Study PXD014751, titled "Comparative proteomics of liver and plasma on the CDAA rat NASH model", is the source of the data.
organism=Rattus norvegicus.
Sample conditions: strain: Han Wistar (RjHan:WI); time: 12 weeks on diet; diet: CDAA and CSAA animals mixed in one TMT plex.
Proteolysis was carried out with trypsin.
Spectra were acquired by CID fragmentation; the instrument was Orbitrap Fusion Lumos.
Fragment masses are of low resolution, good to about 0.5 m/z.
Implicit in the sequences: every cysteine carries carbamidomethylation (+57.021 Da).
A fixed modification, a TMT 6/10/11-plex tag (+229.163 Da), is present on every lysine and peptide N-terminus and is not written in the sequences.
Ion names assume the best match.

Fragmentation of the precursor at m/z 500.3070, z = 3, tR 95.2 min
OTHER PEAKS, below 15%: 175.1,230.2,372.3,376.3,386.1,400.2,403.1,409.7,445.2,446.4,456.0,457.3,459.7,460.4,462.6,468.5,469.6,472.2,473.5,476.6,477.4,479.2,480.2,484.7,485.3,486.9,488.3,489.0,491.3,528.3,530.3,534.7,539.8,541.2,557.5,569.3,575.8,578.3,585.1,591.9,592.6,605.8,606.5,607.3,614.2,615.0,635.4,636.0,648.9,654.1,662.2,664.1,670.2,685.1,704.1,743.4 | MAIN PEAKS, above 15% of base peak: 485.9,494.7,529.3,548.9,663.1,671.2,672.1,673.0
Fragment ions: y1 at 175.1; b2 at 400.2; y3 at 403.1; y6^2+ at 485.9; p-18^3+ at 494.7; b3 at 529.3; b3 M+1 at 530.3; b6^2+ at 548.9; b7^2+ at 605.8; b8^2+ at 663.1
Possible sequences:
1) GLEPLKNNR	strong
Modified residues: only the fixed ones | Elemental formula: C60[13C]8H117N17[15N]2O18 | Calculated monoisotopic mass: 1497.9033 Da | Intensity explained: 44% | Source protein: Glutamate--cysteine ligase catalytic subunit (Gclc, P19468) | Residues: 313-321 | Protein's organism: Rattus norvegicus | Stretches of unproven order: G1-L2, P4-K6